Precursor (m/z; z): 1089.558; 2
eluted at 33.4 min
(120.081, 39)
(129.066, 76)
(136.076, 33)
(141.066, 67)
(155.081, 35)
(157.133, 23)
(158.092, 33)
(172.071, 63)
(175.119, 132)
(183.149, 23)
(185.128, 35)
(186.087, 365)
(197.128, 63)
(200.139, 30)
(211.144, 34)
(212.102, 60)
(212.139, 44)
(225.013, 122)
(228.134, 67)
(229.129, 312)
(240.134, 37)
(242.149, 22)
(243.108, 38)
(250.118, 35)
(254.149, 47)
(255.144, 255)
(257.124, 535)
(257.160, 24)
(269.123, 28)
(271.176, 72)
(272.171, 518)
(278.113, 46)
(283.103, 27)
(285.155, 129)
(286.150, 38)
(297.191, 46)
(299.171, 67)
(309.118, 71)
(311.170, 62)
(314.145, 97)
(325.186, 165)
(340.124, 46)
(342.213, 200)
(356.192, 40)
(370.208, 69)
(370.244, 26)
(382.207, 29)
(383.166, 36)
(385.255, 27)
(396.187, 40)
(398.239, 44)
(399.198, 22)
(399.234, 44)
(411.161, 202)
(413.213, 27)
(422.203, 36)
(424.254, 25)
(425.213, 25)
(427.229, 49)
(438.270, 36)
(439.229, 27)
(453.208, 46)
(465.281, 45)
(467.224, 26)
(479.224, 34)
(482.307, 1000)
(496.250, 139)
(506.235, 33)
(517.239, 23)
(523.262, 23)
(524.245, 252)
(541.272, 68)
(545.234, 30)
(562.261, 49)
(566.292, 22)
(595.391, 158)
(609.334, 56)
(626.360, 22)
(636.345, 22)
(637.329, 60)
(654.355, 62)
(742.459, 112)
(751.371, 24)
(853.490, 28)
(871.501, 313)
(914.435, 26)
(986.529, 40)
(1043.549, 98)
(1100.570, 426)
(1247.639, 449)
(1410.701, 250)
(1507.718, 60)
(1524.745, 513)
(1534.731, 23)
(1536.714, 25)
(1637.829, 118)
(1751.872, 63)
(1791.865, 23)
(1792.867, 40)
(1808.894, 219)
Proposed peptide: AGGAIGNINYFGGDEFIPIPR [probable]
PTMs: none | Chemical formula: C100H148N26O29 | Intensity explained: 78% | Bonds covered: 19 of 20 | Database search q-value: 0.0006 | Residues the ladder does not order: A1-G2
Labelled peaks: y4 at 482.307; b4 at 257.124; y2 at 272.171; y13 at 1524.745; y11 at 1247.639; y10 at 1100.570; b3 at 186.087; y7 at 871.501; a4 at 229.129; y2-NH3 at 255.144; b7-NH3 at 524.245; y12 at 1410.701; y16 at 1808.894; a5 at 342.213; y5 at 595.391; y1 at 175.119; IGN internal at 285.155; y14 at 1637.829; y6 at 742.459; y9 at 1043.549; b2 at 129.066; b5 at 370.208; b7 at 541.272; NI internal at 228.134; GGAI internal at 299.171; GN internal at 172.071; y15 at 1751.872; b8 at 654.355; y13-NH3 at 1507.718; b8-NH3 at 637.329; b6 at 427.229; NY internal at 278.113; y4-NH3 at 465.281; a6 at 399.234; IGNI internal at 398.239; y16-NH3 isotope at 1792.867; AIGN internal at 356.192; y8 at 986.529; imm F at 120.081; NY-CO internal at 250.118; AI internal at 185.128; IP internal at 211.144; a3 at 158.092; imm Y at 136.076; NI-CO internal at 200.139; y7-H2O at 853.490; y3 at 385.255; b10-NH3 at 914.435; b9-NH3 at 751.371; AI-CO internal at 157.133; y16-NH3 at 1791.865; b7-H2O at 523.262; IP-CO internal at 183.149; GNIN internal at 399.198; a8 at 626.360; b8-H2O at 636.345; GAI internal at 242.149

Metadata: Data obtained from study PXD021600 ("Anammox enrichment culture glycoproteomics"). Organisms in this study: Candidatus Kuenenia stuttgartensis and Candidatus Brocadia sapporoensis. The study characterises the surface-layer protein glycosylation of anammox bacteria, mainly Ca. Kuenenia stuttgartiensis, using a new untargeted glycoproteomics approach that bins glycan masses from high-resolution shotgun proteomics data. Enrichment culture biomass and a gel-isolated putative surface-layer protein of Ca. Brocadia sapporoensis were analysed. Conditions of this sample: material: enrichment culture biomass. For digestion, trypsin was used. Peptides were fragmented with HCD and the spectra were recorded on Q Exactive.